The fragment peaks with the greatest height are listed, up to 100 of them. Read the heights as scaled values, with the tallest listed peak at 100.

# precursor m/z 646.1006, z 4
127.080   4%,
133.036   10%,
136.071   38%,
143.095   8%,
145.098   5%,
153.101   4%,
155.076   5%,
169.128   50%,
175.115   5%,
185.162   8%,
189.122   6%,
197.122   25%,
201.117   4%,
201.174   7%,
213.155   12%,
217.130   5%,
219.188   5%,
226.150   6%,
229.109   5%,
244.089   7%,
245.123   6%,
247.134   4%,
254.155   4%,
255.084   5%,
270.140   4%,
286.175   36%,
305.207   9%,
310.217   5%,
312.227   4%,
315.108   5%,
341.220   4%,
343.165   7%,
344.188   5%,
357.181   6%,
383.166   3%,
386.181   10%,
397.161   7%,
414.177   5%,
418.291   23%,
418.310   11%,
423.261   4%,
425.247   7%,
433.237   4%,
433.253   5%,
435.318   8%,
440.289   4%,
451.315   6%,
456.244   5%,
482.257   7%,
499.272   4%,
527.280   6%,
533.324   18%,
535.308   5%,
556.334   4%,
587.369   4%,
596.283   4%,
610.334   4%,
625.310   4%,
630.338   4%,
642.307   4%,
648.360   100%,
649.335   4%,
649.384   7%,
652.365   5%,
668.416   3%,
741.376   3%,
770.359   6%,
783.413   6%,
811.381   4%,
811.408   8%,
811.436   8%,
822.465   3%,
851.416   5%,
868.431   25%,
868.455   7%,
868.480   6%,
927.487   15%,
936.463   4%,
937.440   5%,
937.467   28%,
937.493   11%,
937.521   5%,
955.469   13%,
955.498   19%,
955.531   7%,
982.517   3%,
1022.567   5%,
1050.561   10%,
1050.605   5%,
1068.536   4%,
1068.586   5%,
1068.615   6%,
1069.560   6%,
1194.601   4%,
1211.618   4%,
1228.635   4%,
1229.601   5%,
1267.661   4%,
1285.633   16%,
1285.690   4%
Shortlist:
- [iTRAQ8plex]-IDDYGSLC[Carbamidomethyl]GPVLDQVIVFPVA | firm
Share of listed intensity explained: 35%
Bonds covered: 10 of 20
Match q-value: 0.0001
Precursor neutral mass: 2580.373 Da
Order taken from the database: C8-V17, V20-A21
Fragment ions: 189.122 = y2+, 286.175 = y3+, 312.227 = int. VIV, 315.108 = int. C[Carbamidomethyl]GP, 414.177 = int. C[Carbamidomethyl]GPV, 418.291 = b1+, 433.237 = y4+, 456.244 = int. VLDQ, 533.324 = b2+, 630.338 = b3-H2O+, 648.360 = b3+, 652.365 = int. PVLDQV, 783.413 = a4+, 811.408 = b4+, 868.431 = b5+, 937.467 = b6-H2O+, 955.469 = b6+, 1050.561 = b7-H2O+, 1068.536 = b7+

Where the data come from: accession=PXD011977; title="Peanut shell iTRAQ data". The biological source of the sample is Arachis hypogaea. Sample conditions: run type: fraction series; material: shell; extract: high-pH reversed-phase peptide fraction; itraq channels: mixed treatment conditions. Digestion of the proteins employed trypsin. Instrument of acquisition: TripleTOF 5600.